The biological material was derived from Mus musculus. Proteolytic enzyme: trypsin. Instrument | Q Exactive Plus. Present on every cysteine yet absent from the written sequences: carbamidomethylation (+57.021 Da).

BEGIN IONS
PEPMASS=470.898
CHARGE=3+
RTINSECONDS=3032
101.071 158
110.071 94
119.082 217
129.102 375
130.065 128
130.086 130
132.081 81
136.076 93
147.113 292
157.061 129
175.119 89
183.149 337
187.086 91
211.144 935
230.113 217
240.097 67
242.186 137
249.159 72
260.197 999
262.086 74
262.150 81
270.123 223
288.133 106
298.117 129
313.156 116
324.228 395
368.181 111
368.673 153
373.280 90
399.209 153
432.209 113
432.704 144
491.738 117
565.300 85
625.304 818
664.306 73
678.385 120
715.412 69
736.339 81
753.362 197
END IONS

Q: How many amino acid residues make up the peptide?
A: Length: 11 residues.

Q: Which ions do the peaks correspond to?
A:
175.119 → y1+
262.150 → y2+
399.209 → y3+
625.304 → y5+
313.156 → y5++
753.362 → y6+
491.738 → y8++
736.339 → y6-NH3+
368.181 → y6-H2O++
368.673 → y6-NH3++
432.209 → y7-H2O++
432.704 → y7-NH3++
298.117 → b2-H2O+
288.133 → a2+
101.071 → Q immonium
110.071 → H immonium

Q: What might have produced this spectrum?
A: EWLTQQPEHSR
P(correct): 0.99

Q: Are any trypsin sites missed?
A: No.

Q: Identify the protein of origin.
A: ATP-dependent RNA helicase SUPV3L1, mitochondrial (Supv3l1, Q80YD1), residues 754 to 764.